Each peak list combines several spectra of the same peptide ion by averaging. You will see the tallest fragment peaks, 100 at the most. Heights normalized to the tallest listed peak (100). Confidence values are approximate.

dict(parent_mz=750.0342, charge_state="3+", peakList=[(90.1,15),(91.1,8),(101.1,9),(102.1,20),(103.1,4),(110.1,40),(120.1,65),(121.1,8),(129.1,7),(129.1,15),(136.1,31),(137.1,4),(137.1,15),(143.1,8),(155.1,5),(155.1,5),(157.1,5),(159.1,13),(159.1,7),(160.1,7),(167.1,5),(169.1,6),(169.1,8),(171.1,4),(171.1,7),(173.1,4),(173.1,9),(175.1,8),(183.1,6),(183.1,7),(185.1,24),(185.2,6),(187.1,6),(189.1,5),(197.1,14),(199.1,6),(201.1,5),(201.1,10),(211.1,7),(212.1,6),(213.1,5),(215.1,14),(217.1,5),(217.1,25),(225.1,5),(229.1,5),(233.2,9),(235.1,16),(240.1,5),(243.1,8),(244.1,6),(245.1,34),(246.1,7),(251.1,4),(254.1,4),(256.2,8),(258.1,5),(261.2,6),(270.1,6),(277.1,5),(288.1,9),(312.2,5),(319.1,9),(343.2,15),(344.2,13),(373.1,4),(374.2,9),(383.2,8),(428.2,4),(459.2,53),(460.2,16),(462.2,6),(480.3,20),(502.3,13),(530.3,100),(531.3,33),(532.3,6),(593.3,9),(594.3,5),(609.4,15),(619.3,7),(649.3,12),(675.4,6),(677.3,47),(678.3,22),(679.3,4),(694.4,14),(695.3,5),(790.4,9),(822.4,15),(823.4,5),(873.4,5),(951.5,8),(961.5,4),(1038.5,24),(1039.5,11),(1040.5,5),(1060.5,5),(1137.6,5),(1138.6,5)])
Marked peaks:
217.1 y1 +R[+42.0106]
288.1 y2 +A
199.1 y1-18
270.1 y2-18
187.1 b2-18
619.3 b6-18
609.4 a6
110.1 imm H
120.1 imm F
ID: FGVDAFIT[+42.0106]GEVSEQTIHSAR[+42.0106]
Certainty: 0.90
Explained intensity: 15%
Protein match: GTP cyclohydrolase 1 type 2 homolog (ybgI, P0AFP6)
Protein positions: 185-204
Protein's organism: Escherichia coli
Order not fixed by the main ion series: F1-S18

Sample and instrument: Sample: Escherichia coli. Precursors were fragmented using HCD. Fragments were measured at unit resolution, so match them within 0.5 m/z.